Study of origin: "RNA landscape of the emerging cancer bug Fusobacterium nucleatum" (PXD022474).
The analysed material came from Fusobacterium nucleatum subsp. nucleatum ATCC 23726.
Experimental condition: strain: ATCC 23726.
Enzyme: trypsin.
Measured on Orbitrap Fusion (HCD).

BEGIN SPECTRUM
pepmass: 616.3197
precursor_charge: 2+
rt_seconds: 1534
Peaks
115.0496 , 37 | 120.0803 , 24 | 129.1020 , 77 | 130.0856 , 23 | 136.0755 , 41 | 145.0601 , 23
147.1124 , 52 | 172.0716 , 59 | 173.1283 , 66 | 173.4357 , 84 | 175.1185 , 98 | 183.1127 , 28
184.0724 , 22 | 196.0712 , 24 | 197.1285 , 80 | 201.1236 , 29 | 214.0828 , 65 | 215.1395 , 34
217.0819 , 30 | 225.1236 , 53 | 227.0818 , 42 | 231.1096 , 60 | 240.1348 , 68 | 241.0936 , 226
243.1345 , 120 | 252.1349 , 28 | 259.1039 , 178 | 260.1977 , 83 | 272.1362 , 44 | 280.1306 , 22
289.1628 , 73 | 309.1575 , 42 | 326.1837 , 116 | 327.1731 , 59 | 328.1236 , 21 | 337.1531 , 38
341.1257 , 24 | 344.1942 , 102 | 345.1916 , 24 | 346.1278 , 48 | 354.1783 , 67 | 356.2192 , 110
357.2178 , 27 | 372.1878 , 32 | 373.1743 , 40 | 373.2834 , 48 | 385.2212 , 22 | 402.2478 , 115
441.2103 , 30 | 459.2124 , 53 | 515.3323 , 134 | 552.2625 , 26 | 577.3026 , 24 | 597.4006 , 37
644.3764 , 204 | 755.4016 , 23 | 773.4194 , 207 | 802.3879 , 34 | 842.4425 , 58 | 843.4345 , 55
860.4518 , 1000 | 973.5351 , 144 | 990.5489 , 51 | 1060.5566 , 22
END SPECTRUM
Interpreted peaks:
* 115.0496 = b2
* 145.0601 = int. GS
* 172.0716 = b3
* 173.1283 = int. SI-CO
* 175.1185 = y1
* 183.1127 = int. SI-H2O
* 201.1236 = int. SI
* 215.1395 = int. EI-CO
* 217.0819 = int. SE
* 225.1236 = int. EI-H2O
* 231.1096 = a4
* 241.0936 = b4-H2O
* 243.1345 = int. EI
* 259.1039 = b4
* 272.1362 = y2-NH3
* 289.1628 = y2
* 344.1942 = a5
* 346.1278 = int. SEE
* 354.1783 = b5-H2O
* 356.2192 = int. EII
* 372.1878 = b5
* 385.2212 = y3-NH3
* 402.2478 = y3
* 441.2103 = b6-H2O
* 459.2124 = b6
* 515.3323 = y4
* 644.3764 = y5
* 755.4016 = y6-H2O
* 773.4194 = y6
* 842.4425 = y7-H2O
* 843.4345 = y7-NH3
* 860.4518 = y7
* 973.5351 = y8
* 1060.5566 = y9
Peptide matches:
- GGGSISEEIINR	0.99
Molecular formula: C50H86N16O20
Matched intensity: 73%
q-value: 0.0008
Organism: Fusobacterium nucleatum
Neutral mass: 1230.625 Da
Residues whose order the peaks leave open: none